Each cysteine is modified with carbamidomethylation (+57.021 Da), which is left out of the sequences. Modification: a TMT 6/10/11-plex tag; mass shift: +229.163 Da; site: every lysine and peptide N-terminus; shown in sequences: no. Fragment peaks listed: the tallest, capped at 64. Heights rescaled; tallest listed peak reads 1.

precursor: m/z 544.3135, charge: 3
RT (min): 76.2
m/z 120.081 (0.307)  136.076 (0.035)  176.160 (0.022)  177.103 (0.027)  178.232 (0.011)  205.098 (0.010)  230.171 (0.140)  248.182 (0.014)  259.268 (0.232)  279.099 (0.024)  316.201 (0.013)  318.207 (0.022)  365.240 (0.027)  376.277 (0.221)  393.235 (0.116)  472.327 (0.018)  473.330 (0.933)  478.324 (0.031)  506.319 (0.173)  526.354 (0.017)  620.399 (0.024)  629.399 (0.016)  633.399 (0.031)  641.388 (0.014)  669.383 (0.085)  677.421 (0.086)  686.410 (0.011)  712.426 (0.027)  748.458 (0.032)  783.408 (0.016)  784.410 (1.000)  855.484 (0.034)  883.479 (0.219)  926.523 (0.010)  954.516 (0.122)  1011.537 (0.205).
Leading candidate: YIYDVAGFPK
Confidence: near certain, 99%
Lower-ranked matches: none close
PTMs: only the fixed ones
Molecular formula: C74[13C]8H121N13[15N]2O19
Theoretical neutral mass: 1629.9172 Da
Mass error: +0.9 ppm
Matched intensity: 90%
Bonds covered: 9 of 9
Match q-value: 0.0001
From protein: Ferredoxin--NADP reductase 2 (yumC, O05268)
Species: Bacillus subtilis
Precursor neutral mass: 1629.919 Da
Ion assignments: 120.081 imm(F); 136.076 imm(Y); 177.103 int. GF-CO; 205.098 int. GF; 230.171 whole tag; 279.099 int. YD; 365.240 a1; 376.277 y1; 393.235 b1; 473.330 y2; 478.324 a2; 506.319 b2; 620.399 y3; 641.388 a3; 669.383 b3; 677.421 y4; 748.458 y5; 784.410 b4; 855.484 a5; 883.479 b5; 926.523 a6; 954.516 b6; 1011.537 b7

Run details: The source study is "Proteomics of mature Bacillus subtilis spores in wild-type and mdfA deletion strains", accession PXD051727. The sample was taken from Bacillus subtilis PY79. The sample: strain: PY79; material: mature spores; extract: high pH reversed-phase peptide fraction; fraction: 5. Cleavage enzyme: trypsin. The mass spectrometer was Orbitrap Fusion.